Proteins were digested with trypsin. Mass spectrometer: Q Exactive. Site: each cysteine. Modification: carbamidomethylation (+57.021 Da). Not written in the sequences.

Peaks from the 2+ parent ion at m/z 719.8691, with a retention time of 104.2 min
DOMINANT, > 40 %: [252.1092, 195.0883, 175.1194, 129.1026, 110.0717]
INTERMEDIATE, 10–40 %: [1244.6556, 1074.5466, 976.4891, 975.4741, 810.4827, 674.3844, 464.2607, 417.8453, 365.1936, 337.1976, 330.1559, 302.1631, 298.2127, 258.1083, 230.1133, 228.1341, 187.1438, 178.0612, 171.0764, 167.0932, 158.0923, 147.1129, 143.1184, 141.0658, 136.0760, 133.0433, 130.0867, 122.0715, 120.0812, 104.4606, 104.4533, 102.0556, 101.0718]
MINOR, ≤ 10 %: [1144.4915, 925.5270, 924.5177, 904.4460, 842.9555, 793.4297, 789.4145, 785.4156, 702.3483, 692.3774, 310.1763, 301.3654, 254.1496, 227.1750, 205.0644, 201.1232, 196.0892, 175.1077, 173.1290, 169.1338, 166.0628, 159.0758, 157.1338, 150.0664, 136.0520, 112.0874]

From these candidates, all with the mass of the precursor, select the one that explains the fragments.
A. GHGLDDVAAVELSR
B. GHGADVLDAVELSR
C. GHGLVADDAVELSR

Answer: C
Matched fragment ions of the b and y series: 7 for A, 6 for B and 11 for C.

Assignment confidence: 0.99
Peak annotations: b(2) 195.0883, b(3) 252.1092, y(1) 175.1194, imm(H) 110.0717, y(12) 1244.6556, y(9) 975.4741, a(2) 167.0932, y(10) 1074.5466, b(4) 365.1936, y(6) 674.3844, imm(E) 102.0556, b(5) 464.2607, a(4) 337.1976, y(1)-17 158.0923, LS internal 201.1232, y(8) 904.4460, imm(R-17) 112.0874, y(7) 789.4145, b(2)+i 196.0892, LS-28 internal 173.1290